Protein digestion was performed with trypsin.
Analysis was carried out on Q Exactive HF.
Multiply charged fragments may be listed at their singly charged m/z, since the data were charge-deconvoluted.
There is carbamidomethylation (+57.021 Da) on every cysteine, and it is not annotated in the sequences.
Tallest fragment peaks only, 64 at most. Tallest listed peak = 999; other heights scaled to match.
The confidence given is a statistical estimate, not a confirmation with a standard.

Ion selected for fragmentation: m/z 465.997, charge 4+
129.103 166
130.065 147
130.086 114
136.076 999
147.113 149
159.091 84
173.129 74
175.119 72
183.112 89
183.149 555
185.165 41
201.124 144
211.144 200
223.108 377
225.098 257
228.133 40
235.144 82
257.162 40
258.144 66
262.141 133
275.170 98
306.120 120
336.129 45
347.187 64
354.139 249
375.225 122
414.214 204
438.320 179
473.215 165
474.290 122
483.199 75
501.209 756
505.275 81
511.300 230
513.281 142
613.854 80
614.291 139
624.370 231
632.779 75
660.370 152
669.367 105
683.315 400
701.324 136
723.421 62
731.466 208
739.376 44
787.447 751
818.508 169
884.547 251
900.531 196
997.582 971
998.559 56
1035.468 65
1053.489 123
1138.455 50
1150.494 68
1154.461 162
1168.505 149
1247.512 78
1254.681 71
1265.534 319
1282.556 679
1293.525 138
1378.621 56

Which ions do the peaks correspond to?
147.113 = y1 +K | 275.170 = y2 +Q | 511.300 = y4 +HV | 787.447 = y6 +YL | 900.531 = y7 +I | 997.582 = y8 +P | 225.098 = b2 +HS | 354.139 = b3 +E | 501.209 = b4 +F | 614.291 = b5 +I | 701.324 = b6 +S | 129.103 = y1-H2O | 130.086 = y1-NH3 | 257.162 = y2-H2O | 258.144 = y2-NH3 | 336.129 = b3-H2O | 483.199 = b4-H2O | 683.315 = b6-H2O | 473.215 = a4 | 173.129 = int IS-CO | 183.112 = int IS-H2O | 183.149 = int PI-CO | 201.124 = int IS | 211.144 = int PI | 228.133 = int VQ | 414.214 = int YLH | 513.281 = int YLHV | 723.421 = int PIYLHV | 136.076 = imm(Y)

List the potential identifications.
HSEFISYPIYLHVQK
Probability: 99%

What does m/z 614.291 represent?
Peak m/z 614.291 -> b5: the first 5 residues (HSEFI), charge 1+.

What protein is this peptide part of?
Histidine kinase/HSP90-like ATPase domain-containing protein (SMACR_04445, A0A8S8ZWW4), residues 198 to 212.